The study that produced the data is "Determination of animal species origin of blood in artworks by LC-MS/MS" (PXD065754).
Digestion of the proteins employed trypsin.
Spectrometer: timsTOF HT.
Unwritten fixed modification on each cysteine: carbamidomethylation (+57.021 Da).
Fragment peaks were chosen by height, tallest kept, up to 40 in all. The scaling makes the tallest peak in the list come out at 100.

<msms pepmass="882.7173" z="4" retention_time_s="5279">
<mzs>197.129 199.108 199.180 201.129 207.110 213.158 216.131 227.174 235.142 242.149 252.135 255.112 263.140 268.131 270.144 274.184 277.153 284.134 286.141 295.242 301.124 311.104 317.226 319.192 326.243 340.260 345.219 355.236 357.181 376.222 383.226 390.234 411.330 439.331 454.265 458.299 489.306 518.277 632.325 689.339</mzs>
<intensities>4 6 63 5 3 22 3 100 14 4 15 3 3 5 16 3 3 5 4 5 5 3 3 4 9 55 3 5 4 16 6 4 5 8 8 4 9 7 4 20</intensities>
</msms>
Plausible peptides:
1) LLIVYPWTQRFFSSFGNLSSPTAILGNPM[Oxidation]VR (confidence 60%)
Precursor neutral mass: 3526.840 Da
Ion assignments:
274.184	y2
518.277	y4
632.325	y5
689.339	y6
227.174	b2
340.260	b3
439.331	b4
199.180	a2
411.330	a4
199.108	PT internal
213.158	IV internal
235.142	VY-CO internal
252.135	PTA-H2O internal
263.140	VY internal
268.131	SPT-H2O internal
270.144	PTA internal
286.141	SPT internal
326.243	LIV internal
355.236	AILG internal
376.222	IVY internal
383.226	PTAI internal
489.306	LIVY internal